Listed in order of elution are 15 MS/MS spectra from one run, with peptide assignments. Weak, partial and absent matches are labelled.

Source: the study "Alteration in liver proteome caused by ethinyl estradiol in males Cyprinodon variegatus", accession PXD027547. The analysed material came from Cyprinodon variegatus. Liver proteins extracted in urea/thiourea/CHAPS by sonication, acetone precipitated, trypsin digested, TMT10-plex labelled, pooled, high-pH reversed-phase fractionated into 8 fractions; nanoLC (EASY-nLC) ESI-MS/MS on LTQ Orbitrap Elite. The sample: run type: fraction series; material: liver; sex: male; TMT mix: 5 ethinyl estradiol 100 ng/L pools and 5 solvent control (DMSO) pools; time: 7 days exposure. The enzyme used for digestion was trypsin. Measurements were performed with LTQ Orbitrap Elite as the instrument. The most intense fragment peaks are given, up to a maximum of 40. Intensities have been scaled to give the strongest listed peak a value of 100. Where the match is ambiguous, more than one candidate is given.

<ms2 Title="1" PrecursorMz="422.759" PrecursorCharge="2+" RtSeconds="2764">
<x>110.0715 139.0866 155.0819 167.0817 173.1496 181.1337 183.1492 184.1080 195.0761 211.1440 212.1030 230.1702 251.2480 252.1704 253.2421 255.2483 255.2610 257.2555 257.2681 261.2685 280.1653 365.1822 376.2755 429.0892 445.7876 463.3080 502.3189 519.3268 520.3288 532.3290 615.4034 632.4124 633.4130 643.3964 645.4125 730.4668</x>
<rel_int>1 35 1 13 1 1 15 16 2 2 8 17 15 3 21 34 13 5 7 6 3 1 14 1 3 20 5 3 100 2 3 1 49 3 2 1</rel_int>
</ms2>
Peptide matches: unknown

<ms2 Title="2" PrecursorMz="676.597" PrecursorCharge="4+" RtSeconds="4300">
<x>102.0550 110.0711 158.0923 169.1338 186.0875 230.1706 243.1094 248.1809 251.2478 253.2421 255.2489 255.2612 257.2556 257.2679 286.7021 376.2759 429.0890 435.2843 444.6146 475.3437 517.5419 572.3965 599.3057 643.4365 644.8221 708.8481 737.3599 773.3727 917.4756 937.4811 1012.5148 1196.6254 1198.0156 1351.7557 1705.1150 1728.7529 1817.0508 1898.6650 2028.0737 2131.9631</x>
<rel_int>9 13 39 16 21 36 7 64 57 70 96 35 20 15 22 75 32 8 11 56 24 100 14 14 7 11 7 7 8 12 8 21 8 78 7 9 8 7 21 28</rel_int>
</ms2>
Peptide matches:
1. [TMT6plex]-GAGETTGTVH[Carbamidomethyl]FEQENESAPVK[TMT6plex] (prob. 40%)
2. something else (prob. 60%)
Peak labels:
mz,ion
376.2759,y1
475.3437,y2
572.3965,y3
286.7021,y3++
643.4365,y4
599.3057,b10++
737.3599,b12++
2131.9631,b18
102.0550,imm(E)
110.0711,imm(H)
230.1706,cleaved tag

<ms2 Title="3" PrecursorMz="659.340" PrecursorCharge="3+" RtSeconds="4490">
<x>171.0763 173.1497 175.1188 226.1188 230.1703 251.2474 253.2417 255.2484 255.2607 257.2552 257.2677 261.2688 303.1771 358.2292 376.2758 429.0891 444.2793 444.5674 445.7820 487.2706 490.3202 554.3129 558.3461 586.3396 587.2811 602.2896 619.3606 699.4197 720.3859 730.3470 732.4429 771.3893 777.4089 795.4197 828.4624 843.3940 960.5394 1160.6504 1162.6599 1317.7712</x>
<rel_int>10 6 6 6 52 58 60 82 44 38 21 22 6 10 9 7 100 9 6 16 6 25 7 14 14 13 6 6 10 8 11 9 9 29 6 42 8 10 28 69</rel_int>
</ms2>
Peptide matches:
1. [TMT6plex]-GPP[Oxidation]GPSGPAGLP[Oxidation]GAP[Oxidation]GEAGR (prob. 35%)
2. something else (prob. 65%)
Peak labels:
mz,ion
175.1188,y1
303.1771,y3
602.2896,y6
730.3470,y8
843.3940,y9
554.3129,b4
795.4197,b7
720.3859,b6-H2O
777.4089,b7-H2O
230.1703,cleaved tag

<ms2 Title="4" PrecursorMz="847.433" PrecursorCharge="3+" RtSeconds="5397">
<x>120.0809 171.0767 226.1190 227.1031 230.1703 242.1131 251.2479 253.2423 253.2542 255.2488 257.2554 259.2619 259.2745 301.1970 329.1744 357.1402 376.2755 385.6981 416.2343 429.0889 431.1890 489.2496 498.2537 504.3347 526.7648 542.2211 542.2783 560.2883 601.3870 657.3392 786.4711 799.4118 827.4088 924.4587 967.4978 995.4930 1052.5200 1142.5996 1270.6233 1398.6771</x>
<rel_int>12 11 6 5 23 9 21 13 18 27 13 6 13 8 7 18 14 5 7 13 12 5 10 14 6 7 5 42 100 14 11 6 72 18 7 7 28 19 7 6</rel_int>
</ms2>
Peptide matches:
1. [TMT6plex]-GESGPP[Oxidation]GPAGFAGAP[Oxidation]GADGQPGAK[TMT6plex] (prob. 75%)
2. something else (prob. 25%)
Peak labels:
mz,ion
376.2755,y1
504.3347,y3
601.3870,y4
301.1970,y4++
786.4711,y6
1142.5996,y10
416.2343,b2
560.2883,b4
657.3392,b5
827.4088,b7
924.4587,b8
995.4930,b9
1052.5200,b10
1270.6233,b12
1398.6771,b14
542.2783,b4-H2O
799.4118,a7
967.4978,a9
171.0767,int P[Oxidation]G
226.1190,int QP
242.1131,int SGP
357.1402,int P[Oxidation]GAD
542.2211,int P[Oxidation]GADGQ
120.0809,imm(F)
230.1703,cleaved tag

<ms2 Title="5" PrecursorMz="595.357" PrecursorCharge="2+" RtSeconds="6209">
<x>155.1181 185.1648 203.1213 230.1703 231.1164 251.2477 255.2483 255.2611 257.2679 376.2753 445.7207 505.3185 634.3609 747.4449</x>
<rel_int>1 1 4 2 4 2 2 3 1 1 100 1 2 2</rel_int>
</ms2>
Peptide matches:
1. VMIVLEEK[TMT6plex] (prob. 90%)
PTMs: a TMT 6/10/11-plex tag on K8; Chemical formula: C51[13C]4H97N10[15N]O15S; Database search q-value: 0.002; Source protein: Glutathione S-transferase rho (A0A3Q2E7S7); Taxon: Cyprinodon variegatus
Peak labels:
mz,ion
376.2753,y1
505.3185,y2
634.3609,y3
747.4449,y4
231.1164,b2
203.1213,a2
230.1703,cleaved tag

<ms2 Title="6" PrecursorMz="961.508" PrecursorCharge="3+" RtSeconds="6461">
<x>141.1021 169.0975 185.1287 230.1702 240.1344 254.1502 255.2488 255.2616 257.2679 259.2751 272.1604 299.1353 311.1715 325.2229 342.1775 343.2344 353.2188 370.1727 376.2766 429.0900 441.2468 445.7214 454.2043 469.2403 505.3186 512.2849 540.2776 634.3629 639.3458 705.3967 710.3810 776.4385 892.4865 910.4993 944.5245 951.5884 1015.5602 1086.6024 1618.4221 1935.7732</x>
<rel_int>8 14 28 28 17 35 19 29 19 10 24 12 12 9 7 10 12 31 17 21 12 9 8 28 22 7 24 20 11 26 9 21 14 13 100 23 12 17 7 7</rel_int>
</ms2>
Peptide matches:
1. LASVPSGGAVAVASSAAAGSGGAAAPAAAEEK[TMT6plex] (prob. 90%)
PTMs: a TMT 6/10/11-plex tag on K32; Chemical formula: C119[13C]4H205N34[15N]O44; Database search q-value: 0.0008; Source protein: Large ribosomal subunit protein P2 (A0A3Q2FYG6); Taxon: Cyprinodon variegatus
Peak labels:
mz,ion
376.2766,y1
505.3186,y2
634.3629,y3
705.3967,y4
776.4385,y5
944.5245,y7
1015.5602,y8
1086.6024,y9
185.1287,b2
272.1604,b3
910.4993,b11
254.1502,b3-H2O
353.2188,b4-H2O
892.4865,b11-H2O
141.1021,int AP-CO
169.0975,int AP
240.1344,int AAP
299.1353,int PSGG
311.1715,int AAAP
370.1727,int PSGGA
469.2403,int PSGGAV
230.1702,cleaved tag

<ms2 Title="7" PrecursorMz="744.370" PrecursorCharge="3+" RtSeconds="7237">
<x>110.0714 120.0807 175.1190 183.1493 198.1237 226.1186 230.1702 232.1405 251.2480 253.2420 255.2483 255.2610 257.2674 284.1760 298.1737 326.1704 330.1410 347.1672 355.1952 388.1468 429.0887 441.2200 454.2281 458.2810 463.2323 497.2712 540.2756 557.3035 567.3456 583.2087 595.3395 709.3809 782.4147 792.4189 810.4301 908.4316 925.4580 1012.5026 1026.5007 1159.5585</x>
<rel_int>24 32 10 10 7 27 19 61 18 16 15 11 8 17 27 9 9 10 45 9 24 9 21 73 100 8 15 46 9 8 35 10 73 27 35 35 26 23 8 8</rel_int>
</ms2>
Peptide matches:
1. [TMT6plex]-LDHNTDFFTEPQPLN[Deamidated]GR (prob. 99%)
PTMs: a TMT 6/10/11-plex tag on the N-terminus and deamidation on N15; Chemical formula: C96[13C]4H148N25[15N]O32; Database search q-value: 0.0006
Peak labels:
mz,ion
175.1190,y1
232.1405,y2
347.1672,y3
557.3035,y5
782.4147,y7
1012.5026,y9
458.2810,b2
595.3395,b3
298.1737,b3++
709.3809,b4
355.1952,b4++
810.4301,b5
925.4580,b6
463.2323,b6++
330.1410,y3-NH3
540.2756,y5-NH3
792.4189,b5-H2O
908.4316,b6-NH3
454.2281,b6-H2O++
567.3456,a3
198.1237,int PQ-CO
226.1186,int PQ
326.1704,int PLN[Deamidated]
110.0714,imm(H)
120.0807,imm(F)
230.1702,cleaved tag

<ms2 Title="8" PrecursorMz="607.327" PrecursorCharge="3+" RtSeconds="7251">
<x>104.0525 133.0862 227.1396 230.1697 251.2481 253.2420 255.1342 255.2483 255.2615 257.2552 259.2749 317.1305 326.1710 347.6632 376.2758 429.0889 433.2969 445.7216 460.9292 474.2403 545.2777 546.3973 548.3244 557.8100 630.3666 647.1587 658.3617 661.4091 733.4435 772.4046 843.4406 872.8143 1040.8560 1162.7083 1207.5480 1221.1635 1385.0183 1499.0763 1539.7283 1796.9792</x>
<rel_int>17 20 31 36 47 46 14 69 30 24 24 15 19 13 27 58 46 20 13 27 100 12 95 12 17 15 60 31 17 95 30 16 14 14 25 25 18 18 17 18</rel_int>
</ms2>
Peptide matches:
1. [TMT6plex]-EDAINAMNALN[Deamidated]GK[TMT6plex] (prob. 90%)
PTMs: a TMT 6/10/11-plex tag on the N-terminus, deamidation on N11 and a TMT 6/10/11-plex tag on K13; Chemical formula: C71[13C]8H132N18[15N]2O26S; Source protein: APOBEC1 complementation factor (A0A3Q2CSH6); Taxon: Cyprinodon variegatus
Peak labels:
mz,ion
376.2758,y1
433.2969,y2
548.3244,y3
661.4091,y4
474.2403,b2
545.2777,b3
658.3617,b4
772.4046,b5
843.4406,b6
630.3666,a4
317.1305,int NAM
104.0525,imm(M)
230.1697,cleaved tag

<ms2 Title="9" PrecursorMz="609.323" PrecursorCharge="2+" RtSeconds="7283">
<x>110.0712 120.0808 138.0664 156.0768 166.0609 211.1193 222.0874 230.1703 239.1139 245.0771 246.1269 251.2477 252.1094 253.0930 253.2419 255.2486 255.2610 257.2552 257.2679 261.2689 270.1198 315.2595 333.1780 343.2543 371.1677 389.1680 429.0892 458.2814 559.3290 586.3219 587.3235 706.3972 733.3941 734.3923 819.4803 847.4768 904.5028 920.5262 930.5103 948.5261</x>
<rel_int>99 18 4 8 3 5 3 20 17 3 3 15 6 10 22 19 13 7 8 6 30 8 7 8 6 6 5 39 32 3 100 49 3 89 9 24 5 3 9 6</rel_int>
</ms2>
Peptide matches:
1. [TMT6plex]-LDEFITHN (prob. 99%)
PTMs: a TMT 6/10/11-plex tag on the N-terminus; Chemical formula: C52[13C]4H85N12[15N]O17; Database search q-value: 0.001; Cleavage: one end was not made by the enzyme
Peak labels:
mz,ion
270.1198,y2
371.1677,y3
343.2543,b1
458.2814,b2
587.3235,b3
734.3923,b4
847.4768,b5
948.5261,b6
252.1094,y2-H2O
253.0930,y2-NH3
930.5103,b6-H2O
315.2595,a1
559.3290,a3
706.3972,a4
819.4803,a5
920.5262,a6
211.1193,int TH-CO
239.1139,int TH
245.0771,int DE
110.0712,imm(H)
120.0808,imm(F)
230.1703,cleaved tag

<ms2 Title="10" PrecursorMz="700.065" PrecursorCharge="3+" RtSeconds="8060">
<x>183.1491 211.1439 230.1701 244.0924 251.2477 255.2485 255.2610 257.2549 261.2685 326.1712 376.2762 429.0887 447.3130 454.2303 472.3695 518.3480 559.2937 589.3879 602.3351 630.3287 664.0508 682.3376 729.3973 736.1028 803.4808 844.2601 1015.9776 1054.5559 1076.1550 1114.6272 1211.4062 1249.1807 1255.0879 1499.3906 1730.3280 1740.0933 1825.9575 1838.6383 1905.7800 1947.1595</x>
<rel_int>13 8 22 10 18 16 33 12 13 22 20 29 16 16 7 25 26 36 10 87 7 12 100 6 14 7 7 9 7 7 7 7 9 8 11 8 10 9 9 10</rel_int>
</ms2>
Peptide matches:
1. [TMT6plex]-AEEAVPLDQLDVAAAK[TMT6plex] (prob. 99%)
PTMs: a TMT 6/10/11-plex tag on the N-terminus and a TMT 6/10/11-plex tag on K16; Chemical formula: C87[13C]8H158N20[15N]2O30; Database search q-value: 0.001; Source protein: ATP synthase F(1) complex subunit delta, mitochondrial (A0A3Q2E3D0); Taxon: Cyprinodon variegatus; Cleavage: one end was not made by the enzyme
Peak labels:
mz,ion
376.2762,y1
447.3130,y2
518.3480,y3
589.3879,y4
803.4808,y6
559.2937,b3
630.3287,b4
729.3973,b5
1054.5559,b8
602.3351,a4
183.1491,int PL-CO
211.1439,int PL
244.0924,int DQ
326.1712,int PLD
454.2303,int PLDQ
682.3376,int PLDQLD
230.1701,cleaved tag

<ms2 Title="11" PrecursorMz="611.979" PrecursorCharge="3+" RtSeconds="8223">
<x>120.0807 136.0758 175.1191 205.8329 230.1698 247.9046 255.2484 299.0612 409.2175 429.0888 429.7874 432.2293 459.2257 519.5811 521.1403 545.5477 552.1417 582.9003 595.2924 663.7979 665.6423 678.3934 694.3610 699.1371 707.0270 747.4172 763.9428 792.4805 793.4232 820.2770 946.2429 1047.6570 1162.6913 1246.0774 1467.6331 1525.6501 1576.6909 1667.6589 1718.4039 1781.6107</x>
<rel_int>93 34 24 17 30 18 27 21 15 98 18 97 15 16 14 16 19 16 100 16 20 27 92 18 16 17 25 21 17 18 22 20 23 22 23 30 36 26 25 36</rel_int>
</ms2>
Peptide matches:
1. [TMT6plex]-SDYVFAEN[Deamidated]GLVAYR (prob. 50%)
2. something else (prob. 50%)
Peak labels:
mz,ion
175.1191,y1
409.2175,y3
678.3934,y6
793.4232,y7
432.2293,b2
595.2924,b3
694.3610,b4
120.0807,imm(F)
136.0758,imm(Y)
230.1698,cleaved tag

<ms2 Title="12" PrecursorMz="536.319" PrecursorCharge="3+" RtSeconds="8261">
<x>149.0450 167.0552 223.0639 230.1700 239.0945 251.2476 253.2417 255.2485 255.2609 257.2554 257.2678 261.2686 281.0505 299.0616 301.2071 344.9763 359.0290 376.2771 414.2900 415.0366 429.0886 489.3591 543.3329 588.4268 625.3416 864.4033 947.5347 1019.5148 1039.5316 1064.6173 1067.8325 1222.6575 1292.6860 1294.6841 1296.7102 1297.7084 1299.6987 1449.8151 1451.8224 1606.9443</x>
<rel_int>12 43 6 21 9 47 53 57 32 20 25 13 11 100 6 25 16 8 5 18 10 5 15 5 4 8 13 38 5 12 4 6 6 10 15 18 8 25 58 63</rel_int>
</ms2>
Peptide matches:
1. [TMT6plex]-ALELPEDVIK[TMT6plex] with a sodium ion in place of a proton (+21.982 Da) (unlocalised) (prob. 40%)
2. something else (prob. 60%)
Peak labels:
mz,ion
376.2771,y1
489.3591,y2
588.4268,y3
1064.6173,y7
301.2071,b1
414.2900,b2
543.3329,b3
1019.5148,b7
1606.9443,precursor
230.1700,cleaved tag

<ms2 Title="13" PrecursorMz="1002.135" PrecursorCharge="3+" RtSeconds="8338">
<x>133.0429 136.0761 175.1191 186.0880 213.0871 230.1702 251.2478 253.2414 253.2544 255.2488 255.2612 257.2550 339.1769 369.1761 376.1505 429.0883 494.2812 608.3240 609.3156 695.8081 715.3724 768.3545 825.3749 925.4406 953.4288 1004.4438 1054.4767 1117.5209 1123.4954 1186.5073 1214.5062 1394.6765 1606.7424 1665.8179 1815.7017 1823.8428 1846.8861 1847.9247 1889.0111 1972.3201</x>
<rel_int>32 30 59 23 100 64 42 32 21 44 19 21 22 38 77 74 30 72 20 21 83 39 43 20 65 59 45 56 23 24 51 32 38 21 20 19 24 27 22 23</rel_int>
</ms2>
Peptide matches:
1. [TMT6plex]-YTNC[Carbamidomethyl]GQTC[Carbamidomethyl]IAPDYILC[Carbamidomethyl]EPSIQDR isolated at M+1 (prob. 99%)
PTMs: a TMT 6/10/11-plex tag on the N-terminus, carbamidomethylation on C4, carbamidomethylation on C8 and carbamidomethylation on C16; Chemical formula: C124[13C]4H200N33[15N]O43S3; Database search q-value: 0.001
Peak labels:
mz,ion
175.1191,y1
715.3724,y6
1004.4438,y8
1117.5209,y9
494.2812,b2
608.3240,b3
768.3545,b4
825.3749,b5
953.4288,b6
1054.4767,b7
1214.5062,b8
925.4406,a6
186.0880,int GQ
213.0871,int PD
376.1505,int PDY
133.0429,imm(C(cam))
136.0761,imm(Y)
230.1702,cleaved tag

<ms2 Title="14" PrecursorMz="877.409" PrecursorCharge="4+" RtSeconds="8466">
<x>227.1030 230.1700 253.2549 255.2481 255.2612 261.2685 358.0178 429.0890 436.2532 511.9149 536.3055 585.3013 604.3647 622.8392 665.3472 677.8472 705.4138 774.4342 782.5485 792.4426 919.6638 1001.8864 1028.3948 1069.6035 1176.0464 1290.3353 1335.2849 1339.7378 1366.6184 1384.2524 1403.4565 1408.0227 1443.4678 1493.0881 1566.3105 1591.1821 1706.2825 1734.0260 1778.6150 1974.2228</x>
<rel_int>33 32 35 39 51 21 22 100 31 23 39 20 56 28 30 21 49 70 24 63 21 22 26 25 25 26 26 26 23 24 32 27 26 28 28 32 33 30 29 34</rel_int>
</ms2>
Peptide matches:
1. [TMT6plex]-GLGFTSVN[Deamidated]GGQGGEVDDNSLSPEAC[Carbamidomethyl]YEC[Carbamidomethyl]K[TMT6plex] (prob. 50%)
2. [TMT6plex]-GLGFTSVNGGQGGEVDDN[Deamidated]SLSPEAC[Carbamidomethyl]YEC[Carbamidomethyl]K[TMT6plex] (prob. 10%)
3. something else (prob. 40%)
Peak labels (first sequence):
mz,ion
536.3055,y2
665.3472,y3
604.3647,b4
705.4138,b5
792.4426,b6
774.4342,b6-H2O
230.1700,cleaved tag

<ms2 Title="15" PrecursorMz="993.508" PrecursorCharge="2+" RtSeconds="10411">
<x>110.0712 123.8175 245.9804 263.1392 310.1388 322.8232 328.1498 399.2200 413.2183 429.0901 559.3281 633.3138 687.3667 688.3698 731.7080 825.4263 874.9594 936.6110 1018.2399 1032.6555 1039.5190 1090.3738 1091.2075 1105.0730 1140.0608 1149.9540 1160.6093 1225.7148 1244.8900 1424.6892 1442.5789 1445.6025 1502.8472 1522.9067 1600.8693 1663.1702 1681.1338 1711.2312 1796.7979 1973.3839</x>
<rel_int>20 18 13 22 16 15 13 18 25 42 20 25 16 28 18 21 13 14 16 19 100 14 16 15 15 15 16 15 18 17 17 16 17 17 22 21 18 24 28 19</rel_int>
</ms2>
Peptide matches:
1. [TMT6plex]-VTEEHVDPETMLLPF (prob. 75%)
2. something else (prob. 25%)
Peak labels:
mz,ion
263.1392,y2
559.3281,b3
688.3698,b4
825.4263,b5
1039.5190,b7
633.3138,b9++
310.1388,int PET-H2O
328.1498,int PET
110.0712,imm(H)